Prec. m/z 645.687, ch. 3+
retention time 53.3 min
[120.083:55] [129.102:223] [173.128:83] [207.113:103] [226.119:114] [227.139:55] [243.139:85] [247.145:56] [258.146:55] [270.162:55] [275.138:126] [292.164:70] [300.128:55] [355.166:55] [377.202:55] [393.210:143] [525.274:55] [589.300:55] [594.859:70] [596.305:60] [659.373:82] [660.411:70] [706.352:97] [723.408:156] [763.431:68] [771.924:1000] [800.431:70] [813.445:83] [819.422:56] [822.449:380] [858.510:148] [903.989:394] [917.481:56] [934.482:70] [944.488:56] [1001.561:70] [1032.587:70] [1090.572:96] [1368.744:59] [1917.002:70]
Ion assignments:
- 594.859: y11^2+
- 659.373: y12^2+ +E
- 723.408: y13^2+ +Q
- 771.924: y14^2+ +P
- 822.449: y15^2+ +T
- 903.989: y16^2+ +Y
- 292.164: b2 +KY
- 393.210: b3 +T
- 917.481: b8
- 1001.561: y9-17
- 763.431: y14-17^2+
- 813.445: y15-18^2+
- 275.138: b2-17
- 226.119: internal PQ
- 355.166: internal PQE
- 525.274: internal PQEVA
First choice: KYTPQEVAMATVTALRR
Match confidence: 90%
PTMs: none
Formula: C84H143N25O25S
Theoretical neutral mass: 1934.0408 Da
Intensity explained: 61%
Precursor neutral mass: 1934.039 Da

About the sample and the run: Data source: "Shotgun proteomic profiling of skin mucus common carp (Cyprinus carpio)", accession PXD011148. The biological source of the sample is Cyprinus carpio. Peptides were generated by digestion with trypsin. The peptides were measured on TripleTOF 5600.